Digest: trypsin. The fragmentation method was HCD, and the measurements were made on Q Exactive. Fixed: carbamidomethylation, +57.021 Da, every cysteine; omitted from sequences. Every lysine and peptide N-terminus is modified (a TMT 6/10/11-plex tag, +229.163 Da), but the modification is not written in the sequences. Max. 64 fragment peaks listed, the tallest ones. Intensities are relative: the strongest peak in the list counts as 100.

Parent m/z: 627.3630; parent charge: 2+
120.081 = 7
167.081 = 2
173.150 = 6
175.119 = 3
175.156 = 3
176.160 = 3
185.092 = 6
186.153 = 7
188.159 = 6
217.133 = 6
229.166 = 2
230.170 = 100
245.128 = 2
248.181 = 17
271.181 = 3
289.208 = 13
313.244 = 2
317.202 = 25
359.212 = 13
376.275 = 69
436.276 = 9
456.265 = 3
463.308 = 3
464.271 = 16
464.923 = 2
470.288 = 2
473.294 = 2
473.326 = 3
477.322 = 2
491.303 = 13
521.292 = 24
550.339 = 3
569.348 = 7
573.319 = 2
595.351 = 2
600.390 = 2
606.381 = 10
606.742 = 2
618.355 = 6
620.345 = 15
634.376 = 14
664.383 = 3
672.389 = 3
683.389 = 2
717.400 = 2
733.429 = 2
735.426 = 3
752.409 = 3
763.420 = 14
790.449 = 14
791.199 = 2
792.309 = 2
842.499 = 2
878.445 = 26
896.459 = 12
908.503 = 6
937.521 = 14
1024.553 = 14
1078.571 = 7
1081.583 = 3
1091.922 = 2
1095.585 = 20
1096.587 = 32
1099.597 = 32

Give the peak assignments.
120.08 imm. F
230.17 intact tag
289.21 a1
317.20 b1
376.28 y1
436.28 a2
464.27 b2
473.29 y2-18
491.30 y2
521.29 b3
606.38 a4
618.36 p-18^2
620.35 y3
634.38 b4
733.43 y4
735.43 a5
763.42 b5
790.45 y5
878.45 b6
937.52 y6

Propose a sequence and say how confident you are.
SFGIEDK
Reliability: secure

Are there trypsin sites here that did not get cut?
There are none.

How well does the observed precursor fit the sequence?
Referenced to the computed m/z of 627.3607, the error is +3.6 ppm.